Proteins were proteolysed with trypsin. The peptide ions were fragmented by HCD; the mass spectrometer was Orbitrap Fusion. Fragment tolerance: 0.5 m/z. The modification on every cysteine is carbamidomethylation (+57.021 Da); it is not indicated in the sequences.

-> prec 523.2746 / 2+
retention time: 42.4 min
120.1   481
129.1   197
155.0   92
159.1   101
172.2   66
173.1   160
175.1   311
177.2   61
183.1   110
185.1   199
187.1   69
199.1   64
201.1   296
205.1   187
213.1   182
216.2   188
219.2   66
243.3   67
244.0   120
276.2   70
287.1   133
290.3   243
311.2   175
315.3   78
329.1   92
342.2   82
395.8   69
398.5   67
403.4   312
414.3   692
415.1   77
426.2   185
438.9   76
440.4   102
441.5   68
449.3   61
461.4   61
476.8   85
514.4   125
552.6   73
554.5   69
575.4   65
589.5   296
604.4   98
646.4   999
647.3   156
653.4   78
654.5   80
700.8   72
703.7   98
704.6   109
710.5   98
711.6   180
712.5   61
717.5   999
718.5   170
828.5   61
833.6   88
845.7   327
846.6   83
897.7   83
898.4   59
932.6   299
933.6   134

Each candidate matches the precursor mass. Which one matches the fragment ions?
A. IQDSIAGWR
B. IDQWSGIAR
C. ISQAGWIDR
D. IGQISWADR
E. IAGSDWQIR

Answer: C

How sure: 99%
Peak annotations: 717.5 y6 | 646.4 y5 | 414.3 y7-H2O^2 | 845.7 y7 | 403.4 y3 | 175.1 y1 | 932.6 y8 | 589.5 y4 | 201.1 b2 | 290.3 y2 | 311.2 b3-H2O | 718.5 y6 iso1 | 647.3 y5 iso1 | 933.6 y8 iso1 | 514.4 precursor-H2O^2 | 183.1 b2-H2O | 440.4 b5-NH3 | 159.1 immonium W | 846.6 y7 iso1 | 828.5 y7-NH3